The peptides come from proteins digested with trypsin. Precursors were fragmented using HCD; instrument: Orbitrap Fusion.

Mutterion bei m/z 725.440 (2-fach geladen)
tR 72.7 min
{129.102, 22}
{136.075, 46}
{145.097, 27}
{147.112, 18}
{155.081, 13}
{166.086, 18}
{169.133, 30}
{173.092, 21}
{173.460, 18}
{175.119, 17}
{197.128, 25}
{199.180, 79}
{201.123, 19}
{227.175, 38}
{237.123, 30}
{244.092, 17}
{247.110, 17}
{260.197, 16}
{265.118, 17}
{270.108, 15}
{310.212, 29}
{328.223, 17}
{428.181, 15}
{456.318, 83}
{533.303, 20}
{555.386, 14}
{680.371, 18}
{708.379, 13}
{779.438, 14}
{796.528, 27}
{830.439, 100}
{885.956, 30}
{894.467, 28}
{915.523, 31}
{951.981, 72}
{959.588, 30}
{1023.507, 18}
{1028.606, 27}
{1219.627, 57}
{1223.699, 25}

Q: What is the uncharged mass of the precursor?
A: The expression (m/z − 1.00728) × 2 evaluates to 1448.865 Da.

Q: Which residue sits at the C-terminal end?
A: Residue: lysine (K).

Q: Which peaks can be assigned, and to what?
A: 147.11 y1, 260.20 y2, 456.32 y4, 555.39 y5, 796.53 y7, 959.59 y8, 1223.70 y10, 227.18 b2, 328.22 b3, 129.10 y1-H2O, 310.21 b3-H2O, 199.18 a2, 428.18 internal TYY, 136.08 immonium Y

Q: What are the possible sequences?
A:
1. LITYYLQVPVLK (secure)

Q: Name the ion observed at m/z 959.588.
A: Assignment for m/z 959.588: y8, i.e. the last 8 residues (YLQVPVLK), charge 1+.

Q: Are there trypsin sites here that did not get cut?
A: It has none.

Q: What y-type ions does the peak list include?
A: y1, y2, y4, y5, y7, y8 and y10.